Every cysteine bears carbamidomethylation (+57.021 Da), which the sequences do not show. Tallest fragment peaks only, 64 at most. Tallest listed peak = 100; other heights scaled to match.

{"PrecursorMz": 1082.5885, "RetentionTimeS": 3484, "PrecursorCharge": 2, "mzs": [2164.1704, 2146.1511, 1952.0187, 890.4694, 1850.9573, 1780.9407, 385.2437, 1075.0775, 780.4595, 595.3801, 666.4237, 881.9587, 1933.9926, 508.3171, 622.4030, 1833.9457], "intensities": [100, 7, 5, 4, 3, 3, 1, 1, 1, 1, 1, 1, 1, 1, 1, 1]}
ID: LVTAPLANGTFNTQDLTLFK
P(correct): 0.90
Modifications: none; Chemical formula: C99H158N24O30; Theoretical neutral mass: 2163.1576 Da; Intensity explained: 91%; Cleavages seen: 7 of 19; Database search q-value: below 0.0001; Precursor neutral mass: 2163.162 Da; Order not shown by the fragments: L1-V2, P5-L6, G9-L16, T17-K20
Marked peaks: {"508.3171": "y4", "890.4694": "y16++", "1850.9573": "y17", "1952.0187": "y18", "385.2437": "b4", "595.3801": "b6", "666.4237": "b7", "780.4595": "b8", "881.9587": "y16-NH3++", "1833.9457": "y17-NH3", "1933.9926": "y18-H2O", "2164.1704": "parent"}

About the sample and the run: The sample under study is from Chryseobacterium nematophagum. Conditions of this sample: material: culture supernatant (secreted proteins); genotype: wild type; time: overnight culture; extract: TCA precipitation. Digestion of the proteins employed trypsin. Instrument | timsTOF HT.